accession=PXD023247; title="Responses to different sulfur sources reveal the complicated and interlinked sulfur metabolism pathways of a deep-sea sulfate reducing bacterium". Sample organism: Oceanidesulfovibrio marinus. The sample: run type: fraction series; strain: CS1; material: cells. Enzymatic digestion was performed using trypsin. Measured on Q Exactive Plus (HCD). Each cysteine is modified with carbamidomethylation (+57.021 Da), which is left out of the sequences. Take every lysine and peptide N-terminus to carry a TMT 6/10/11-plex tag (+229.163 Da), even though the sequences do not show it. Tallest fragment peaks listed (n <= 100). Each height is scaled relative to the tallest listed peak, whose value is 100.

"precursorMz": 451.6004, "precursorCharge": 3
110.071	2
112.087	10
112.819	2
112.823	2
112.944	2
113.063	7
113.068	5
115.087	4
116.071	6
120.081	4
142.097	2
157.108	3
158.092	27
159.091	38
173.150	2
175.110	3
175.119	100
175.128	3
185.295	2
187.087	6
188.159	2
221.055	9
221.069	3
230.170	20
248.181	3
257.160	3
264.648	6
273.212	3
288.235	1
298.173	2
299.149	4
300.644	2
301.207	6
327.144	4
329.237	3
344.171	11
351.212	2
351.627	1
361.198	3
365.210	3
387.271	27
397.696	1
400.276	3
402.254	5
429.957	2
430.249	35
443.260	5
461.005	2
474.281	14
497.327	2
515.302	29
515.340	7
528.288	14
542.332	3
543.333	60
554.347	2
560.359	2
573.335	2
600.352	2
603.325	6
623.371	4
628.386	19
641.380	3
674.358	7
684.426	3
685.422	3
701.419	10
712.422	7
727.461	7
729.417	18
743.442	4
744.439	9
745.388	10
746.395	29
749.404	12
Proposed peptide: GPLGSAIPAGQR [good, 95%]
Theoretical neutral mass: 1351.7775 Da
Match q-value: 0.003
Precursor neutral mass: 1351.779 Da
Stretches of unproven order: G1-L3, P8-Q11
Interpreted peaks:
m/z 175.119: y1
m/z 158.092: y1-NH3
m/z 230.170: whole tag
m/z 528.288: y5
m/z 112.087: immonium R-NH3
m/z 712.422: b6
m/z 264.648: y5²⁺
m/z 623.371: b5-H2O
m/z 641.380: b5
m/z 157.108: y1-H2O
m/z 684.426: a6
m/z 497.327: b3
m/z 554.347: b4